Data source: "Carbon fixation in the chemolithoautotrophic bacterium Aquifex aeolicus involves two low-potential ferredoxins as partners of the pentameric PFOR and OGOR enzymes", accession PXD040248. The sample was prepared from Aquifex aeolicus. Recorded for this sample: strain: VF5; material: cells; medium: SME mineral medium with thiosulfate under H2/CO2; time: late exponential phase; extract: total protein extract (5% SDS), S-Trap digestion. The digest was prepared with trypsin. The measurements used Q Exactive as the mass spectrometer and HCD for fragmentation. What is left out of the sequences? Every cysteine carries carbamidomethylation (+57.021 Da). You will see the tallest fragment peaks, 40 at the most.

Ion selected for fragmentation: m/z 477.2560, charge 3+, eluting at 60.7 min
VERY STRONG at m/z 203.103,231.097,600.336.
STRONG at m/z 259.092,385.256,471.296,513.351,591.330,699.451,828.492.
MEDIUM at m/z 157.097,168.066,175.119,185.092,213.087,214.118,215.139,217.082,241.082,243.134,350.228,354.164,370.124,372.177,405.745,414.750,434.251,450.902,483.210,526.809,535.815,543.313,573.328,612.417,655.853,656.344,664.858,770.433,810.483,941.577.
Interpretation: TEEELESVKPLR
Confidence: secure, 99%
Lower-ranked matches: none
Formula: C61H104N16O23
Calculated monoisotopic mass: 1428.7460 Da
Mass error: +0.1 ppm
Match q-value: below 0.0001
Taxon: Aquifex aeolicus
Measured neutral mass: 1428.746 Da
Order not shown by the fragments: P10-L11
Fragment matches:
  175.119 y(1)
  385.256 y(3)
  513.351 y(4)
  612.417 y(5)
  699.451 y(6)
  350.228 y(6)++
  828.492 y(7)
  414.750 y(7)++
  941.577 y(8)
  471.296 y(8)++
  535.815 y(9)++
  600.336 y(10)++
  664.858 y(11)++
  231.097 b(2)
  810.483 y(7)-H2O
  405.745 y(7)-H2O++
  526.809 y(9)-H2O++
  591.330 y(10)-H2O++
  655.853 y(11)-H2O++
  656.344 y(11)-NH3++
  213.087 b(2)-H2O
  203.103 a(2)
  215.139 internal-EL-CO
  217.082 internal-ES
  241.082 internal-EE-H2O
  243.134 internal-EL
  259.092 internal-EE
  354.164 internal-EEL-H2O
  372.177 internal-EEL